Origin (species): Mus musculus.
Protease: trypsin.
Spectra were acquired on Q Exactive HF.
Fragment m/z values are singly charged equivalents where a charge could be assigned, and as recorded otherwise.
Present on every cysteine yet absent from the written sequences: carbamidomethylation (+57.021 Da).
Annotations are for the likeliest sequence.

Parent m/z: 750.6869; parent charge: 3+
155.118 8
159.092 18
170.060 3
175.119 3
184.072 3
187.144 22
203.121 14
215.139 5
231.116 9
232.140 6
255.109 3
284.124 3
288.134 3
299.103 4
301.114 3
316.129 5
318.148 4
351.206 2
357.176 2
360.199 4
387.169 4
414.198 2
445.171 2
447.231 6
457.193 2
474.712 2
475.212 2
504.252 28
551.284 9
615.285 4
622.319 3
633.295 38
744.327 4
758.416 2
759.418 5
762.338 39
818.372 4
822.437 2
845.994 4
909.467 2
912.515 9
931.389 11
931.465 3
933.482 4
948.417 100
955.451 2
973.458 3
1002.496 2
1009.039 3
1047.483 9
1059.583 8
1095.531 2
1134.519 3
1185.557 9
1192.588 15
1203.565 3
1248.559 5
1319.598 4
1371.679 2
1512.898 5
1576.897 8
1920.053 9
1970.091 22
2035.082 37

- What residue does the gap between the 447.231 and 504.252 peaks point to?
  Observed 57.021, residue mass 57.021, matched to glycine (G).

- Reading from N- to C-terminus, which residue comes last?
  Arginine, i.e. R.

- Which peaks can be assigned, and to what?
  y1 = 175.119; y2 = 232.140; y3 = 360.199; y4 = 447.231; y5 = 504.252; y6 = 633.295; y7 = 762.338; y8 = 948.417; y8^2 = 474.712; y9 = 1047.483; y10 = 1134.519; y11 = 1248.559; y12 = 1319.598; b2 = 231.116; b3 = 318.148; b8 = 818.372; b10 = 1002.496; b12 = 1203.565; y6-H2O = 615.285; y7-H2O = 744.327; y8-NH3 = 931.389; b4-H2O = 387.169; b12-H2O = 1185.557; a2 = 203.121; int(WE-CO) = 288.134; int(GNE) = 301.114; int(WE) = 316.129; int(NEL) = 357.176; int(IGNE) = 414.198; int(WEE) = 445.171; imm W = 159.092

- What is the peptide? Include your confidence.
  {"VMSSIGNELANSVWEEGSQGR": "99%"}

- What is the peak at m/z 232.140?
  The signal at m/z 232.140 corresponds to y2, namely the last 2 residues (GR), charge 1+.

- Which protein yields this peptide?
  Arf-GAP with GTPase, ANK repeat and PH domain-containing protein 1 (Agap1, Q8BXK8), residues 676 to 696.

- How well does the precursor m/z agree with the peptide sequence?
  Against the calculated m/z of 750.6867, the error is +0.3 ppm.